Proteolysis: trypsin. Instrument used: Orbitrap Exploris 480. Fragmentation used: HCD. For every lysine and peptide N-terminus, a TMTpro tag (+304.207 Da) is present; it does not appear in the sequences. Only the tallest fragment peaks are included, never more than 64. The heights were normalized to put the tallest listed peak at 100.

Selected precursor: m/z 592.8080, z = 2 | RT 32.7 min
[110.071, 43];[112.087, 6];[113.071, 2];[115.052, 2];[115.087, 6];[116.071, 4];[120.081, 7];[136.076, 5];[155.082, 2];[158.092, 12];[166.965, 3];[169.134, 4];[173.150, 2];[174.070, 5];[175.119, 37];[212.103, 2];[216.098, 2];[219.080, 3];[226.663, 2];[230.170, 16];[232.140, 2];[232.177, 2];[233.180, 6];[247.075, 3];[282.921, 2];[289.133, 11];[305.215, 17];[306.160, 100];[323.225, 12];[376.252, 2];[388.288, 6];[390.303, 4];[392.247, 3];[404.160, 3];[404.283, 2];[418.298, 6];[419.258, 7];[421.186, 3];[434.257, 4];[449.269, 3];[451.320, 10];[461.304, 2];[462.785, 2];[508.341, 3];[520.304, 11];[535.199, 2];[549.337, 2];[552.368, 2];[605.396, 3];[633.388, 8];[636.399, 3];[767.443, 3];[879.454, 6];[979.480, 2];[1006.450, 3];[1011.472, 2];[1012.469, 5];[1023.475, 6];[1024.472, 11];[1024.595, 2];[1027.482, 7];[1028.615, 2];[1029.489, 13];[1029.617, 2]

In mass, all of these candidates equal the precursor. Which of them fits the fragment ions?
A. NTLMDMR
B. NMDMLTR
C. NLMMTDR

A: NTLMDMR. Totals of matched b and y ions: 7 for A, 2 for B and 2 for C.

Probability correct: 0.99
What each peak is: 112.09 [imm. R-NH3]; 158.09 [y1-NH3]; 175.12 [y1]; 219.08 [internal-MD-CO]; 247.08 [internal-MD]; 289.13 [y2-NH3]; 305.22 [cleaved tag]; 306.16 [y2]; 404.16 [y3-NH3]; 419.26 [b1]; 421.19 [y3]; 520.30 [b2]; 535.20 [y4-NH3]; 605.40 [a3]; 633.39 [b3]; 879.45 [b5]